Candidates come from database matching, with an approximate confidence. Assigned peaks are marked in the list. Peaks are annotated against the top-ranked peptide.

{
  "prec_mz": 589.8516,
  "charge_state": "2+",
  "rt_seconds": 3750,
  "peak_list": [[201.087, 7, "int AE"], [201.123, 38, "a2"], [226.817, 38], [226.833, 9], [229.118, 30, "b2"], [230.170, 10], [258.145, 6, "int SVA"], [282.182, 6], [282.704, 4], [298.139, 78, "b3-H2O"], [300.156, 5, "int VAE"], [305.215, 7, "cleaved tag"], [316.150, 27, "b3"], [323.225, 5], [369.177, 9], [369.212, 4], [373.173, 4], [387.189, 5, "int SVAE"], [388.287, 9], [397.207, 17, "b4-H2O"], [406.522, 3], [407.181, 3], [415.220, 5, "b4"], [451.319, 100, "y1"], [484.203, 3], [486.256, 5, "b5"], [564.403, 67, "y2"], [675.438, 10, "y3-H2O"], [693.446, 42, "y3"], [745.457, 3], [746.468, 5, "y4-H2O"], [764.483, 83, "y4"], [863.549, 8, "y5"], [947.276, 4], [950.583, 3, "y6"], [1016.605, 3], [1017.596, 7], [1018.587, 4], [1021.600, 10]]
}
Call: DLSVAELK(tmtpro)
ID confidence: very high
PTMs: a TMTpro tag on K8; Elemental formula: C46[13C]7H92N10[15N]2O17; Theoretical neutral mass: 1177.6879 Da; Share of listed intensity explained: 80%; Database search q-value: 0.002; Neutral mass: 1177.689 Da; Order not shown by the fragments: D1-L2

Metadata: Digestion of the proteins employed trypsin. Recorded on Orbitrap Fusion Lumos.